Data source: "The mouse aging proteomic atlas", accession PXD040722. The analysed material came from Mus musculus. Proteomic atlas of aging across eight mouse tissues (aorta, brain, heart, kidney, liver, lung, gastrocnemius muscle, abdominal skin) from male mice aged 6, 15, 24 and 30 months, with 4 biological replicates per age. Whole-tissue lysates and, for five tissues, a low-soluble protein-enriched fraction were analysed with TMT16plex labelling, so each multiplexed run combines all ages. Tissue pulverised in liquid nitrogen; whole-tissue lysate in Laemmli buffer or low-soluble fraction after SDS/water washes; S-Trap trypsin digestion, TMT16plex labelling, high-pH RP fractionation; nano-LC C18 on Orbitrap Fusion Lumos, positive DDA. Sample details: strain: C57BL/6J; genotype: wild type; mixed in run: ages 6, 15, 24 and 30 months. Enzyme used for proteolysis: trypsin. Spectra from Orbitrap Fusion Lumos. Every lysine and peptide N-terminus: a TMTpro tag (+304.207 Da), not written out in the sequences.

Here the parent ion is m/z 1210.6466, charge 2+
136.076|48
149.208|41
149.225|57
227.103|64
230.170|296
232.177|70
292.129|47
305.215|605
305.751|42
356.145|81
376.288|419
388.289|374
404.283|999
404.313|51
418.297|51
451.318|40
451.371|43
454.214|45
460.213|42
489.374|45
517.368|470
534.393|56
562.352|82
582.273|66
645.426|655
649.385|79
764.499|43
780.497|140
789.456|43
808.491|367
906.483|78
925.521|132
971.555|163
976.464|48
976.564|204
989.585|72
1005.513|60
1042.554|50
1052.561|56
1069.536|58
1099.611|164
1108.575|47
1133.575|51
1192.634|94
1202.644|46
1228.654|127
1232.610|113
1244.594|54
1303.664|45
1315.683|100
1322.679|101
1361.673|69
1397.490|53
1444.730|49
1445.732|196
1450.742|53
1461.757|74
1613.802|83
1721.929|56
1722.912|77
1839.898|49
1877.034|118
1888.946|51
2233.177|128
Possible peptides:
- VLQYYQESEKPEELG: 99%
Precursor mass error: +0.8 ppm | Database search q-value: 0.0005 | Neutral mass: 2419.279 Da | Cleavage: one end was not made by the enzyme | Residues the ladder does not order: P11-G15
Ion assignments:
136.076|48 = imm Y
149.208|41 = none
149.225|57 = none
227.103|64 = int(PE)
230.170|296 = none
232.177|70 = none
292.129|47 = int(QY)
305.215|605 = whole tag
305.751|42 = none
356.145|81 = int(PEE)
376.288|419 = a1
388.289|374 = none
404.283|999 = b1
404.313|51 = none
418.297|51 = none
451.318|40 = none
451.371|43 = none
454.214|45 = none
460.213|42 = none
489.374|45 = a2
517.368|470 = b2
534.393|56 = none
562.352|82 = int(EK)
582.273|66 = none
645.426|655 = b3
649.385|79 = int(SEK)
764.499|43 = none
780.497|140 = a4
789.456|43 = none
808.491|367 = b4
906.483|78 = none
925.521|132 = none
971.555|163 = b5
976.464|48 = none
976.564|204 = y6
989.585|72 = none
1005.513|60 = none
1042.554|50 = none
1052.561|56 = none
1069.536|58 = none
1099.611|164 = b6
1108.575|47 = none
1133.575|51 = none
1192.634|94 = y8
1202.644|46 = none
1228.654|127 = b7
1232.610|113 = none
1244.594|54 = none
1303.664|45 = y9-H2O
1315.683|100 = b8
1322.679|101 = none
1361.673|69 = none
1397.490|53 = none
1444.730|49 = b9
1445.732|196 = none
1450.742|53 = none
1461.757|74 = none
1613.802|83 = none
1721.929|56 = none
1722.912|77 = none
1839.898|49 = none
1877.034|118 = b10
1888.946|51 = none
2233.177|128 = none